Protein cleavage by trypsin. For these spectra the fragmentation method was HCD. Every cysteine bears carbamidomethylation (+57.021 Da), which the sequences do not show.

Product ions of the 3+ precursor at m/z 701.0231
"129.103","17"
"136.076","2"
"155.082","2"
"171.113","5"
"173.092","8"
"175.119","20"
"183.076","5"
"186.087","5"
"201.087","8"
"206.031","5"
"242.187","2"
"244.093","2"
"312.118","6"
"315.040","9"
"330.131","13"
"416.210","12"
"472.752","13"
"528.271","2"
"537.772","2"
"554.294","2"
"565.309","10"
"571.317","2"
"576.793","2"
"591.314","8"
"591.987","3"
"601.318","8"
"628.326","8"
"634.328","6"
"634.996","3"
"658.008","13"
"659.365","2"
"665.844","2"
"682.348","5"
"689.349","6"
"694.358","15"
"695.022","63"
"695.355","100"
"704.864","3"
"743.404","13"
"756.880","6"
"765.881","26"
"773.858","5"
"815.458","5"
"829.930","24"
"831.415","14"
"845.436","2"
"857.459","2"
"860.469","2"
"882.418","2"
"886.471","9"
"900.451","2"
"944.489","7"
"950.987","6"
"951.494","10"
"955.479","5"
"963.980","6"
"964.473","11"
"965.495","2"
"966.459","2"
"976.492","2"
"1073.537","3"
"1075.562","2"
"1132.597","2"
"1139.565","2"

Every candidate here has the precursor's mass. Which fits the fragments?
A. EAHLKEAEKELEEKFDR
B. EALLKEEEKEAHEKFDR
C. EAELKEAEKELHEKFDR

Best fit: C
Matched b and y ions per candidate: 6 for A, 9 for B and 18 for C.

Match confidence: 99%
Interpreted peaks: a2+ 173.092, y1+ 175.119, b2-H2O+ 183.076, b2+ 201.087, internal LK 242.187, b3-H2O+ 312.118, b3+ 330.131, y6++ 416.210, y7++ 472.752, y8-H2O++ 528.271, y4+ 565.309, b5+ 571.317, y14+++ 591.314, y9++ 601.318, y15+++ 634.328, y16+++ 658.008, y10++ 665.844, b6-H2O+ 682.348, y5+ 694.358, prec-H2O+++ 695.022, prec-NH3+++ 695.355, y12-H2O++ 756.880, y12++ 765.881, y13++ 829.930, y6+ 831.415, b8-H2O+ 882.418, y14++ 886.471, y7+ 944.489, y15++ 950.987, y15++ M+1 951.494, b16++ 963.980, b16++ M+1 964.473, y8+ 1073.537, b10-H2O+ 1139.565